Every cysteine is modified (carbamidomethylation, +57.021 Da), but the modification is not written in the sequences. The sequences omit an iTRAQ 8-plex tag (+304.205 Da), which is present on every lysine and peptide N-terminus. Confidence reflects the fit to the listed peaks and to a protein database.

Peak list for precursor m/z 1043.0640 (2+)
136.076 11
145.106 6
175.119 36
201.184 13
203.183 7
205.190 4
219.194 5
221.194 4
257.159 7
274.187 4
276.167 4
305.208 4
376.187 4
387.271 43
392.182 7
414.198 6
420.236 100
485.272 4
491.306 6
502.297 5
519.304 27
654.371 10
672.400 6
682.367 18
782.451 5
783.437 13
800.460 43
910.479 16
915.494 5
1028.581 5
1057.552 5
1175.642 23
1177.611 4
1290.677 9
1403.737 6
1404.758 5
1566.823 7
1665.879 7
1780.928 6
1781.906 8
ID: DVYLDFIDQGLDIVR, firm
Error: +1.8 ppm
Backbone bonds with an ion: 13 of 14
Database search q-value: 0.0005
Protein: glucan 1,3-beta-glucosidase (PHATRDRAFT_49610, B7GB76)
Residues: 280-294
Ion assignments: 136.076: immonium Y, 175.119: y1, 257.159: y2-17, 274.187: y2, 376.187: int LDF, 387.271: y3, 392.182: int YLD, 414.198: int IDQG, 420.236: b1, 485.272: y4-17, 491.306: a2, 502.297: y4, 519.304: b2, 654.371: a3, 672.400: y6, 682.367: b3, 782.451: y7-18, 783.437: y7-17, 800.460: y7, 910.479: b5, 915.494: y8, 1028.581: y9, 1057.552: b6, 1175.642: y10, 1290.677: y11, 1403.737: y12, 1566.823: y13, 1665.879: y14

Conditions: Species sampled: Phaeodactylum tricornutum. Sample conditions: material: cells. Proteins were subjected to digestion with trypsin. The instrument used was LTQ Orbitrap Velos.